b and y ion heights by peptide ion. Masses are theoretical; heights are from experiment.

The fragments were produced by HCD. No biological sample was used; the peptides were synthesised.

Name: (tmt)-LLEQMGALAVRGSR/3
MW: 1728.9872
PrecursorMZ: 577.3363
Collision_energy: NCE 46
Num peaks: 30
175.119 39 y1
238.140 2 y4^2
262.151 6 y2
287.675 3 y5^2
319.172 32 y3
323.193 5 y6^2
343.254 77 b1
379.735 5 y7^2
443.764 5 y9^2
456.338 74 b2
475.274 2 y4
509.285 6 y10^2
573.314 13 y11^2
574.342 3 y5
585.381 100 b3
637.835 8 y12^2
645.379 6 y6
694.377 15 y13^2
706.418 1 b11^2
713.440 71 b4
758.463 4 y7
829.500 3 y8
844.480 19 b5
886.522 11 y9
901.501 27 b6
972.539 17 b7
1017.562 7 y10
1145.621 4 y11
1156.660 2 b9
1274.663 2 y12

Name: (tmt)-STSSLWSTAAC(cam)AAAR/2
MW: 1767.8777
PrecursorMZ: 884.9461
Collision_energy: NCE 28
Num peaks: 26
175.119 71 y1
246.156 12 y2
317.202 70 b1
388.230 17 y4
418.250 38 b2
505.282 36 b3
548.261 15 y5
592.314 66 b4
619.298 22 y6
690.335 19 y7
705.398 100 b5
791.383 28 y8
878.415 76 y9
891.477 62 b6
978.509 21 b7
1064.494 69 y10
1079.557 13 b8
1150.594 14 b9
1177.578 26 y11
1221.631 17 b10
1264.610 20 y12
1351.642 19 y13
1381.662 6 b11
1452.690 23 y14
1523.736 3 b13
1594.773 9 b14

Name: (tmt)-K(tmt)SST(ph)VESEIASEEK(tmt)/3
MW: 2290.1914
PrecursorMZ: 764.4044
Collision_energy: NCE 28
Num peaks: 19
294.218 3 b1^2
337.734 5 b2^2
376.276 40 y1
381.250 10 b3^2
471.757 13 b4^2
505.318 38 y2
585.812 39 b6^2
629.328 4 b7^2
634.361 29 y3
693.850 50 b8^2
721.393 100 y4
750.392 68 b9^2
785.910 34 b10^2
792.430 100 y5
905.514 27 y6
958.469 9 b13^2
1034.557 12 y7
1121.589 23 y8
1349.700 14 y10

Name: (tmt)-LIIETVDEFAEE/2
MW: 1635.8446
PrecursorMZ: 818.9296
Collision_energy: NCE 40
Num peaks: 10
148.060 22 y1
277.103 4 y2
343.254 48 b1
456.338 78 b2
569.422 68 b3
698.465 100 b4
799.513 82 b5
898.581 20 b6
1013.608 74 b7
1142.651 43 b8

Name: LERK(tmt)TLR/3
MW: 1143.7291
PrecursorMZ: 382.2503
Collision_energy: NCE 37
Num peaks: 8
175.119 100 y1
243.134 4 b2
288.203 7 y2
373.758 22 y4^2
378.750 4 b4^2
389.251 11 y3
399.235 7 b3
429.274 5 b5^2

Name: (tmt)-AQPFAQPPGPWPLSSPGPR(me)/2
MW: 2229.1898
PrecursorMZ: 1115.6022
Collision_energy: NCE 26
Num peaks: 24
189.135 2 y1
301.207 8 b1
429.266 38 b2
440.262 8 y4
526.319 2 b3
527.294 2 y5
614.326 2 y6
673.387 7 b4
679.864 18 y13^2
744.424 18 b5
824.462 6 y8
872.483 100 b6
901.473 13 y17^2
965.502 5 y18^2
969.536 5 b7
1107.595 21 y10
1123.610 3 b9
1164.616 3 y11
1261.669 11 y12
1358.722 76 y13
1406.742 3 b11
1486.780 7 y14
1557.817 5 y15
1801.938 14 y17

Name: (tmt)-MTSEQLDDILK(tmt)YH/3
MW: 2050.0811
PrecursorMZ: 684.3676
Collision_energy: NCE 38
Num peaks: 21
156.077 100 y1
319.140 14 y2
338.703 3 y3^2
361.211 7 b1
395.245 4 y4^2
451.787 4 y5^2
462.258 11 b2
509.300 2 y6^2
549.290 14 b3
676.398 18 y3
678.333 28 b4
789.482 13 y4
806.392 27 b5
866.981 12 b11^2
902.566 3 y5
919.476 3 b6
948.513 5 b12^2
1017.593 3 y6
1034.503 5 b7
1149.530 17 b8
1262.614 3 b9

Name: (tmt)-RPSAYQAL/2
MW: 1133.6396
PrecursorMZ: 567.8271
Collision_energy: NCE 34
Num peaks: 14
132.102 12 y1
203.139 12 y2
321.200 4 b4^2
331.198 2 y3
386.271 7 b1
402.732 14 b5^2
466.761 100 b6^2
494.261 2 y4
502.280 50 b7^2
641.393 3 b4
749.383 2 y7
804.457 8 b5
932.515 8 b6
1003.552 2 b7

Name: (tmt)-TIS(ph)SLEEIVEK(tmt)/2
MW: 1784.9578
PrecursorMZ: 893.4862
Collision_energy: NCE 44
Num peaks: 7
331.218 95 b1
376.276 100 y1
505.318 46 y2
604.387 46 y3
717.471 15 y4
846.513 14 y5
975.556 7 y6